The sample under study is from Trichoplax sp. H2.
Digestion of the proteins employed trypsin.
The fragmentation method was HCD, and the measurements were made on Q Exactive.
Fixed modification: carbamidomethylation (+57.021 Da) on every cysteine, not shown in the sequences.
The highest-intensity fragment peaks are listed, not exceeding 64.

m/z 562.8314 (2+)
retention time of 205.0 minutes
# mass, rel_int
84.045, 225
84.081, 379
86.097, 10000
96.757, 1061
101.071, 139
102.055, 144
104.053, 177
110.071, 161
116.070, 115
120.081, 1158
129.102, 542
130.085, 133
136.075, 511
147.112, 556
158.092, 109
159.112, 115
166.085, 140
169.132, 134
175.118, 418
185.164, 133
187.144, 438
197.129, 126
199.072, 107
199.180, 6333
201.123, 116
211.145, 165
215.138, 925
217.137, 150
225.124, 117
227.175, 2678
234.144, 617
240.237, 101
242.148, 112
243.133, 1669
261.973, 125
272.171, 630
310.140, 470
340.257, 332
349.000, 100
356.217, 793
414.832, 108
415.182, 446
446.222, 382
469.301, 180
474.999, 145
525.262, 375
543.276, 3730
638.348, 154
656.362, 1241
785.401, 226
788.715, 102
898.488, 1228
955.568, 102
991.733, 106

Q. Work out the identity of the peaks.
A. y1 (147.112), y2 (234.144), y4 (446.222), y5 (543.276), y6 (656.362), y7 (785.401), y8 (898.488), b2 (227.175), b3 (340.257), b4 (469.301), y1-H2O (129.102), y1-NH3 (130.085), y5-H2O (525.262), y6-H2O (638.348), a2 (199.180), int. LP (211.145), int. LE-CO (215.138), int. LE-H2O (225.124), int. LE (243.133), int. PPD (310.140), int. ILE (356.217), E-H2O immonium (84.045), K-NH3 immonium (84.081), L/I immonium (86.097), E immonium (102.055)

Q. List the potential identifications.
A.
1) LILELPPDSK	0.99

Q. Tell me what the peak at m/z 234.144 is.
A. The annotation at m/z 234.144 is y2, which stands for the last 2 residues (SK), charge 1+.

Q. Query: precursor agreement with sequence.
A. Theoretical m/z = 562.8317, thus error = -0.6 ppm.

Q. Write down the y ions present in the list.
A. y1, y2, y4, y5, y6, y7 and y8.

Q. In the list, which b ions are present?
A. b2, b3 and b4.